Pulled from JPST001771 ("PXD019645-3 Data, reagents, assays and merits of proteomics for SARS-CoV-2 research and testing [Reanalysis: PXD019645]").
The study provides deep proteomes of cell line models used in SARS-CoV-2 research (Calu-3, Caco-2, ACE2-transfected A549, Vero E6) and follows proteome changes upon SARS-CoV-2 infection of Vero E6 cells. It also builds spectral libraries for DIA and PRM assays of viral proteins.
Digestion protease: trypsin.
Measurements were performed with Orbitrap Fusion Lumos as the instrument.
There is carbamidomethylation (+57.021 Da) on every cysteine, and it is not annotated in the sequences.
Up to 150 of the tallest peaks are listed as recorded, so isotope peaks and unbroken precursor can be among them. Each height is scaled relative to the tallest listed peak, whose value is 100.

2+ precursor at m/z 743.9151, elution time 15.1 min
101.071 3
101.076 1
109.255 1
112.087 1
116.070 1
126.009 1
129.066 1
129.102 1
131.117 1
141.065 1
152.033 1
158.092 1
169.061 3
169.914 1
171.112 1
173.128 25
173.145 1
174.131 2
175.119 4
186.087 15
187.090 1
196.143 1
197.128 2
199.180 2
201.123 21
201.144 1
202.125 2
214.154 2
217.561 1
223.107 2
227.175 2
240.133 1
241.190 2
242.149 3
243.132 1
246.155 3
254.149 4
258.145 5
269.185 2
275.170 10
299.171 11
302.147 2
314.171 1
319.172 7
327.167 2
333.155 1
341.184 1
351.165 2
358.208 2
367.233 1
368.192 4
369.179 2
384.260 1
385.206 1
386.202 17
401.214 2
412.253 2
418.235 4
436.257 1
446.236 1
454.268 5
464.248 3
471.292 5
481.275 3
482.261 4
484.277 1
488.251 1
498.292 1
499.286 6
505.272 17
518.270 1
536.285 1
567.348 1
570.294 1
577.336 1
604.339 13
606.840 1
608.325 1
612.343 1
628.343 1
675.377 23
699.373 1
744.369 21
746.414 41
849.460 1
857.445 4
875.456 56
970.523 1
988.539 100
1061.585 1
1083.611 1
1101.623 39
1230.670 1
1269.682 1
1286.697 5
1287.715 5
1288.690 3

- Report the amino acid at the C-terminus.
  R = arginine.

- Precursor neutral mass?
  The calculation (m/z − 1.00728) × 2 returns 1485.816 Da.

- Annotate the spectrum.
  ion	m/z
y10	988.539
y9	875.456
y8	746.414
y11	1101.623
a2	173.128
y7	675.377
b2	201.123
b4	386.202
y5	505.272
GQ internal	186.087
y6	604.339
LGQ internal	299.171
y3	319.172
b5	499.286
y13	1286.697
a5	471.292
b3	258.145
y9-H2O	857.445
y4	418.235
b4-H2O	368.192
b5-NH3	482.261
y1	175.119
QI internal	242.149
b5-H2O	481.275
imm. Q	101.071
a2 M+1	174.131
LGQI internal	412.253
a4	358.208
b2 M+1	202.125
QI-CO internal	214.154
y4-NH3	401.214
IL-CO internal	199.180
b4-NH3	369.179
y3-NH3	302.147
IL internal	227.175
LEA internal	314.171
LE internal	243.132
y1-NH3	158.092
y10-H2O	970.523
GQ internal M+1	187.090
b3-H2O	240.133
LEAA internal	385.206
LG internal	171.112
QILE internal	484.277
y13-NH3	1269.682
y11-H2O	1083.611
imm. R-NH3	112.087

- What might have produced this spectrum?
  SLGQILEAAVSVGSR
Probability: 0.99
Other possibilities: -